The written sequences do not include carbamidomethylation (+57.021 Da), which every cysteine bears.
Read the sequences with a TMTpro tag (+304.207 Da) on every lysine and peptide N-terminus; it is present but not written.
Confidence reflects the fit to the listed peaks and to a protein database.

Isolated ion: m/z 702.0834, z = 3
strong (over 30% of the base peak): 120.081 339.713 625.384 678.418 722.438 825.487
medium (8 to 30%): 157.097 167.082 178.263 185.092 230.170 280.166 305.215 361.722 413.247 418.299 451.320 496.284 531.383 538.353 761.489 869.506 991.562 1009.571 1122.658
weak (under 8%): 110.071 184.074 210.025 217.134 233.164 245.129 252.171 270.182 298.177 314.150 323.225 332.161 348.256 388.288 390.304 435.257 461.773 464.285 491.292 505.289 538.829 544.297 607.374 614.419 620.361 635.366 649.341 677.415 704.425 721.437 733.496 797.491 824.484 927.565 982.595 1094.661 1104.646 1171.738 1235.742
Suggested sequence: IIM(ox)FPSILFPSSK (very high, 99%)
Modified residues: oxidation on M3
Molecular formula: C88[13C]14H164N16[15N]4O24S
Error: -0.7 ppm
Share of listed intensity explained: 78%
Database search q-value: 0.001
Precursor neutral mass: 2103.228 Da
Annotated peaks:
mz,ion
451.320,y(1)
538.353,y(2)
625.384,y(3)
722.438,y(4)
361.722,y(4)++
869.506,y(5)
435.257,y(5)++
982.595,y(6)
418.299,b(1)
531.383,b(2)
678.418,b(3)
825.487,b(4)
1009.571,b(6)
1122.658,b(7)
1235.742,b(8)
607.374,y(3)-H2O
704.425,y(4)-H2O
614.419,b(3)-CH4SO
761.489,b(4)-CH4SO
991.562,b(6)-H2O
1104.646,b(7)-H2O
1171.738,b(8)-CH4SO
390.304,a(1)
797.491,a(4)
1094.661,a(7)
157.097,internal PS-CO
167.082,internal PS-H2O
185.092,internal PS
217.134,internal FP-CO
245.129,internal FP
280.166,internal PSI-H2O
298.177,internal PSI
314.150,internal FPS-H2O
332.161,internal FPS
120.081,imm(F)
305.215,cleaved tag

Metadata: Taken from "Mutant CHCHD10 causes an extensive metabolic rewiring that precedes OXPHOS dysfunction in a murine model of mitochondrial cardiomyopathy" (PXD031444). Sample origin: Mus musculus. Sample conditions: material: heart. Proteolysis: trypsin. MS/MS on Orbitrap Fusion Lumos, fragmentation by HCD.